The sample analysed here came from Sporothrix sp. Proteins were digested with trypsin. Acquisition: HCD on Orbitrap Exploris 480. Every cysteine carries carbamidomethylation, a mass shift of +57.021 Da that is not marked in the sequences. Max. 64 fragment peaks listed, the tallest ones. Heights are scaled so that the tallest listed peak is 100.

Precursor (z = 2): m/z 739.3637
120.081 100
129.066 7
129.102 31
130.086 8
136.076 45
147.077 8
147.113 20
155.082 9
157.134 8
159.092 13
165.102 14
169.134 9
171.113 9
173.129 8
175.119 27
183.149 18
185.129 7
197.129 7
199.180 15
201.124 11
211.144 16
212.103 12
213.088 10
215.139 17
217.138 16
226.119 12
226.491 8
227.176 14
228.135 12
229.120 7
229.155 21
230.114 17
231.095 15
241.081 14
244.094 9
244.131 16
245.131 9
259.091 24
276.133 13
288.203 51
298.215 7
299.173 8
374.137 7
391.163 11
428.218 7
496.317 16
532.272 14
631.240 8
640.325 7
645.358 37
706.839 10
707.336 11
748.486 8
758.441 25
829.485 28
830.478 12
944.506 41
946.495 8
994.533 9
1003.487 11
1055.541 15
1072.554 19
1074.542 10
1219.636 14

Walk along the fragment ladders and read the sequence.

Converting the precursor at m/z 739.3637 (2+) to neutral mass gives 1476.713 Da.

y series (read from the C-terminus; start 19.018, water plus a proton):
y1 175.119: +156.101 = R
y2 288.203: +113.084 = L/I
y4 532.272: +244.069 = tentatively D + E, or M(+15.99) + P, order unknown
y5 645.358: +113.086 = L/I
y6 758.441: +113.083 = L/I
y7 829.485: +71.044 = A
y8 944.506: +115.021 = D
y9 1072.554: +128.048 = Q
y10 1219.636: +147.082 = F
Taking the last y ion from MH+ leaves 258.08 = a mass that would fit E + E

That gives <gap 258.08>FQDALL<gap 244.069>LR; these steps do not settle the rest. L stands for leucine or isoleucine, which have the same mass.

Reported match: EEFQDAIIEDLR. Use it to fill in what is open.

- EE: calculated 258.085, observed 258.08
- ED: calculated 244.070, observed 244.069
Total: 1476.710 Da calculated, 1476.713 Da from the precursor.

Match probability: 99%
Annotated peaks: y1 = 175.119, y2 = 288.203, y4 = 532.272, y5 = 645.358, y6 = 758.441, y7 = 829.485, y8 = 944.506, y9 = 1072.554, y10 = 1219.636, b2 = 259.091, y9-17 = 1055.541, b2-18 = 241.081, b5-18 = 631.240, a2 = 231.095, internal-AI-28 = 157.134, internal-AI = 185.129, internal-II-28 = 199.180, internal-DL-28 = 201.124, internal-II = 227.176, internal-DL = 229.120, internal-QD = 244.094, internal-FQ = 276.133, internal-AII = 298.215, internal-FQD = 391.163, imm F = 120.081